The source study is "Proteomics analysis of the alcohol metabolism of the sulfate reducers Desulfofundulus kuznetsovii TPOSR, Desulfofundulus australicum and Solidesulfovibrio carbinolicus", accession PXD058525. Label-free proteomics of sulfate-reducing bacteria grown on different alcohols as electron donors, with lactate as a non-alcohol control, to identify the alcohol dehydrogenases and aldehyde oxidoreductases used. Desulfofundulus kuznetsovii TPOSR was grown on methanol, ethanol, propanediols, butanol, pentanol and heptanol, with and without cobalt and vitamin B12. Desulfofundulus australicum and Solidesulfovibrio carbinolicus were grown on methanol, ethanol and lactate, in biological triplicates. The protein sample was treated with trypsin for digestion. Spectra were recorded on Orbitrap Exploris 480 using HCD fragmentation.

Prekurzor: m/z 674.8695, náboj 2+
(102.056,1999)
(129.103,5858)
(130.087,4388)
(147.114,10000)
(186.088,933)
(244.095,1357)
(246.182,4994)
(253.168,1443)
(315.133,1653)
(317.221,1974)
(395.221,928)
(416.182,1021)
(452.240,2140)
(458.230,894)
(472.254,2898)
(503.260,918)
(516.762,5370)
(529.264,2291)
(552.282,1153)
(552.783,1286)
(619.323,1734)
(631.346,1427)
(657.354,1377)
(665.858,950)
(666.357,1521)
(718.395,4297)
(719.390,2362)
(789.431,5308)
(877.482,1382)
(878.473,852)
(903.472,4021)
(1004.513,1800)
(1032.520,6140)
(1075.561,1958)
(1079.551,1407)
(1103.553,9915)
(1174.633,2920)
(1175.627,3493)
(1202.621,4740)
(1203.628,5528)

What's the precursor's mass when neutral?
(m/z − 1.00728) × 2 = 1347.724 Da.

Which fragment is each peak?
102.056: E immonium, 129.103: y1-18, 130.087: y1-17, 147.114: y1, 186.088: internal AN, 244.095: internal NE, 246.182: y2, 253.168: b2-17, 315.133: internal ANE, 317.221: y3, 395.221: b7^2+, 452.240: b8^2+, 472.254: b4, 516.762: b9^2+, 552.282: b10^2+, 552.783: b10^2+ iso1, 619.323: b5, 631.346: y6, 665.858: prec-18^2+, 666.357: prec-17^2+, 718.395: b6, 789.431: b7, 877.482: y8, 903.472: b8, 1032.520: b9, 1075.561: a10, 1079.551: y10, 1103.553: b10, 1174.633: a11, 1175.627: a11 iso1, 1202.621: b11, 1203.628: b11 iso1

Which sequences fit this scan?
LRSDFVANEAVK
P(correct): 99%
Could also be: none